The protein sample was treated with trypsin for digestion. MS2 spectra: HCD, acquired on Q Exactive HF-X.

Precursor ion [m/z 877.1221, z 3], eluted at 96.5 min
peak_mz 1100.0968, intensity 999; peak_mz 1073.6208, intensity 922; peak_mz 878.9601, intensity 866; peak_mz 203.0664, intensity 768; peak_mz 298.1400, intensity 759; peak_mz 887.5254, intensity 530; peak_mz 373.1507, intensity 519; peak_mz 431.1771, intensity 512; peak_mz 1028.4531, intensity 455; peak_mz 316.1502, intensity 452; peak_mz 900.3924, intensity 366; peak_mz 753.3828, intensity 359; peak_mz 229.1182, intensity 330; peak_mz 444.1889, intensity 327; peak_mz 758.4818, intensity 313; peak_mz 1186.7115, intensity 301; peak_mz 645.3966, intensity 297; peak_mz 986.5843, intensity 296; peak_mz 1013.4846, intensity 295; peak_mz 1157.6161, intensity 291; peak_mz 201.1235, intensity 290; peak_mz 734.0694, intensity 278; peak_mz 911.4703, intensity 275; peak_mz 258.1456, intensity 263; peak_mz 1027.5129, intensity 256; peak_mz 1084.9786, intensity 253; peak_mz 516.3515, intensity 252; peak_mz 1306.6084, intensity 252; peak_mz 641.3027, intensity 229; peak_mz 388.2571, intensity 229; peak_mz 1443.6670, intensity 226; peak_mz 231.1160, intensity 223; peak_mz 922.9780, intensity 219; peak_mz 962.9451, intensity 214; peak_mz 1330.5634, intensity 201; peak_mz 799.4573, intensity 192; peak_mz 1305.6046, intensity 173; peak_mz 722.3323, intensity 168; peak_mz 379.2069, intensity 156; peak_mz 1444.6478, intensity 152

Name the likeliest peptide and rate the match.
DSLDPSFTHAMQLLSVEIEKIQK
How sure: 99%

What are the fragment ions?
201.1235 internal SL; 203.0664 b2; 229.1182 internal LD; 258.1456 y2-17; 298.1400 b3-18; 316.1502 b3; 388.2571 y3; 431.1771 b4; 516.3515 y4; 641.3027 internal PSFTHA; 645.3966 y5; 722.3323 b13^2; 758.4818 y6; 887.5254 y7; 986.5843 y8; 1073.6208 y9; 1100.0968 y19^2; 1157.6161 y20^2; 1186.7115 y10; 1330.5634 b12; 1443.6670 b13

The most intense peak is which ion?
m/z 1100.0968 corresponds to y19^2, i.e. the last 19 residues (PSFTHAMQLLSVEIEKIQK), charge 2+.

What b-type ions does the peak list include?
b2, b3, b4, b12 and b13.